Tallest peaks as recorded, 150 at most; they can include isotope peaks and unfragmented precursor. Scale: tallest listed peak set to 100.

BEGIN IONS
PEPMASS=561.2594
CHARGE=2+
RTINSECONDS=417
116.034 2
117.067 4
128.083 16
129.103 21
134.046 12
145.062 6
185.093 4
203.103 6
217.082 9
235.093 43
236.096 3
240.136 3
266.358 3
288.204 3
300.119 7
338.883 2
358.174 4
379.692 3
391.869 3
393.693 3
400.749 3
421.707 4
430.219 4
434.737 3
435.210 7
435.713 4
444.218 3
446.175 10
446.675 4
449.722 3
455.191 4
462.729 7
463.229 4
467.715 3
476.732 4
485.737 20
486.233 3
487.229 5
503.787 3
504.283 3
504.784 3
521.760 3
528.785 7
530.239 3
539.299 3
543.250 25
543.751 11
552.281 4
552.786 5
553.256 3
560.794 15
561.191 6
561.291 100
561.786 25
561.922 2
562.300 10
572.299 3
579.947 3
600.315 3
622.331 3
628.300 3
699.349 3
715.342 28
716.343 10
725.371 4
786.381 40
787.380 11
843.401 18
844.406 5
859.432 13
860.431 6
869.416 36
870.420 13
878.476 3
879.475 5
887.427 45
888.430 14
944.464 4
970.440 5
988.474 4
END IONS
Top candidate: SGGERIDATTD (confidence 99%)
Molecular formula: C43H72N14O21; Error: +4.1 ppm; Bonds covered: 7 of 10; From protein: Electron transfer flavoprotein small subunit (DEACI_2541, A0A8S0WZA0); Residues: 238-248; Species: Acididesulfobacillus acetoxydans; Cleavage: one end was not made by the enzyme; Order taken from the database: S1-G2, G3-R5
Annotation: 116.034 (y1-H2O), 117.067 (a2), 134.046 (y1), 145.062 (b2), 185.093 (internal TT-H2O), 203.103 (internal TT), 217.082 (y2-H2O), 235.093 (y2), 236.096 (y2 iso1), 358.174 (b7²⁺), 393.693 (b8²⁺), 435.210 (b9-H2O²⁺), 435.713 (b9-H2O²⁺ iso1), 444.218 (b9²⁺), 485.737 (b10-H2O²⁺), 487.229 (b5), 600.315 (b6), 715.342 (b7), 716.343 (b7 iso1), 786.381 (b8), 787.380 (b8 iso1), 859.432 (a9), 860.431 (a9 iso1), 869.416 (b9-H2O), 870.420 (b9-H2O iso1), 887.427 (b9), 888.430 (b9 iso1), 988.474 (b10)

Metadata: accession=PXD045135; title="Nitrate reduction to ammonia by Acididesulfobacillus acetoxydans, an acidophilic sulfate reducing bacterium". The origin of the sample is Acididesulfobacillus acetoxydans. Experimental condition: strain: DSM 29876; material: cells; medium: anoxic basal medium with glycerol and yeast extract; time: mid-exponential phase; treatment: sulfate as electron acceptor (20 mM sulfate). Digestion of the proteins employed trypsin. Instrument: Orbitrap Exploris 480; fragmentation: HCD.